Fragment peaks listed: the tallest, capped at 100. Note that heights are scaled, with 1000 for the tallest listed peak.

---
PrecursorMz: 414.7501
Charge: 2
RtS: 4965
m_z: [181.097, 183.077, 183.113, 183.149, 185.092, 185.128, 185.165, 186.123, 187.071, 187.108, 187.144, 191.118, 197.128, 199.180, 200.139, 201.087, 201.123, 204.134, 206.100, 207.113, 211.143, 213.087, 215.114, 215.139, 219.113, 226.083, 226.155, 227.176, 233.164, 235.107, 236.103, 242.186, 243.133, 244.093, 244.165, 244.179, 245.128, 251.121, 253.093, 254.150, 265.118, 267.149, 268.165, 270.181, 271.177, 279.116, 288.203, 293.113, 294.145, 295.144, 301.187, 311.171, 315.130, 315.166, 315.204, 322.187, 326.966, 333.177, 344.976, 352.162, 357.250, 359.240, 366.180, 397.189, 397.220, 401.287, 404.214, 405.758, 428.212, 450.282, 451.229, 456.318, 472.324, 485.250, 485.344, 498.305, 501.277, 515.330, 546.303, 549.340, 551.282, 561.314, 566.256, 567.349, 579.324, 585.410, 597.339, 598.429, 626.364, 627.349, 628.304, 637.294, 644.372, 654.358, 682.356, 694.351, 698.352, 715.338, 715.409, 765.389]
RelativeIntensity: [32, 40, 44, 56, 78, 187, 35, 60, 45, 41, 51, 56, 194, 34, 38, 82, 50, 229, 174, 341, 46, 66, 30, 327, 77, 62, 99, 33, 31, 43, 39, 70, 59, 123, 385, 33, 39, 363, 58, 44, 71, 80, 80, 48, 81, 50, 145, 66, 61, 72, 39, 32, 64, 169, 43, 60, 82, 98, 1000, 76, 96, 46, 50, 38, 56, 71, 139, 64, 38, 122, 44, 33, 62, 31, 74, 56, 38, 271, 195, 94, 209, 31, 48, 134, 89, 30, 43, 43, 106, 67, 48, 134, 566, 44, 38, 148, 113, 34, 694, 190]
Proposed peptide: LAENLLR
Match confidence: 99%
Modifications: none
Theoretical neutral mass: 827.4865 Da
Precursor mass error: -1.0 ppm
Bonds covered: 5 of 6
Species: Chlorobaculum tepidum
Observed mass: 827.486 Da
Order taken from the database: L6-R7
Matched peaks: {"y6": 715.41, "y5": 644.37, "y4": 515.33, "b2": 185.13, "y2": 288.20, "y5-H2O": 626.36, "y2-NH3": 271.18, "y3": 401.29, "y5-NH3": 627.35, "internal AEN": 315.13, "y4-NH3": 498.31, "b4": 428.21}
Probable co-eluting peptide: MFFAEGK (2+), giving y2 204.13, b2 279.12, y3 333.18, y4 404.21, y5 551.28, y6 698.35

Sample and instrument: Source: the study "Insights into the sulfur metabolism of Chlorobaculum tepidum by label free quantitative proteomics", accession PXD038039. Species: Chlorobaculum tepidum TLS. The sample: material: whole cell lysate; time: 40 hours post incubation. Cleavage enzyme: trypsin. The technique used to fragment the peptides was HCD.